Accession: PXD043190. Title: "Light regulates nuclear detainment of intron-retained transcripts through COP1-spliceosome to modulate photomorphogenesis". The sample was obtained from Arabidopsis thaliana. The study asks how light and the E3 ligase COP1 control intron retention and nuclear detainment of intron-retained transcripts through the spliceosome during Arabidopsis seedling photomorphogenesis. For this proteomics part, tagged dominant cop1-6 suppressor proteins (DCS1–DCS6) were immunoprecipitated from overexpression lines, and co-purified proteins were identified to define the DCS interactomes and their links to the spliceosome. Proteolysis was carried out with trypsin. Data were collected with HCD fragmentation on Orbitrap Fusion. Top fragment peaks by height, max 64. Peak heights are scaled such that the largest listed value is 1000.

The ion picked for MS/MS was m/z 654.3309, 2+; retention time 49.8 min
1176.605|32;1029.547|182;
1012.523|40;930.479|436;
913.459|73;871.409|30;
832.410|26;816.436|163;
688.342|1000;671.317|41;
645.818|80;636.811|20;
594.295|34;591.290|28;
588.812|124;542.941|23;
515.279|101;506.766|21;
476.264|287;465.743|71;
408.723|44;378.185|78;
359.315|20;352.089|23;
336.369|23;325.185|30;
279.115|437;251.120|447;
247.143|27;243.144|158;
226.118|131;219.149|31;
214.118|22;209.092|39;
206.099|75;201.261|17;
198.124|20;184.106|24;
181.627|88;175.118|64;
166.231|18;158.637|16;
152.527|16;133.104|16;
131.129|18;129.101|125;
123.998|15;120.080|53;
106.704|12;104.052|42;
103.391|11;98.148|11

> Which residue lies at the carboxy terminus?
R, arginine.

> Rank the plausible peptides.
MFVNKPDGMIR [99%]

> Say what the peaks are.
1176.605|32 unknown;1029.547|182 y9;
1012.523|40 y9-NH3;930.479|436 y8;
913.459|73 y8-NH3;871.409|30 b8-H2O;
832.410|26 unknown;816.436|163 y7;
688.342|1000 y6;671.317|41 y6-NH3;
645.818|80 precursor-NH3++;636.811|20 unknown;
594.295|34 unknown;591.290|28 y5;
588.812|124 y10++;542.941|23 unknown;
515.279|101 y9++;506.766|21 y9-NH3++;
476.264|287 y4;465.743|71 y8++;
408.723|44 y7++;378.185|78 b3;
359.315|20 unknown;352.089|23 unknown;
336.369|23 unknown;325.185|30 unknown;
279.115|437 b2;251.120|447 a2;
247.143|27 int. FV;243.144|158 int. NK;
226.118|131 unknown;219.149|31 int. FV-CO;
214.118|22 int. VN;209.092|39 unknown;
206.099|75 unknown;201.261|17 unknown;
198.124|20 unknown;184.106|24 unknown;
181.627|88 unknown;175.118|64 y1;
166.231|18 unknown;158.637|16 unknown;
152.527|16 unknown;133.104|16 unknown;
131.129|18 unknown;129.101|125 unknown;
123.998|15 unknown;120.080|53 immonium F;
106.704|12 unknown;104.052|42 immonium M;
103.391|11 unknown;98.148|11 unknown

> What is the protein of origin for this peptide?
Protein TIC 100 (TIC100, Q8LPR8), residues 396 to 406; number of other genes with the same peptide: 3.

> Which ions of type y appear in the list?
y1, y4, y5, y6, y7, y8, y9 and y10.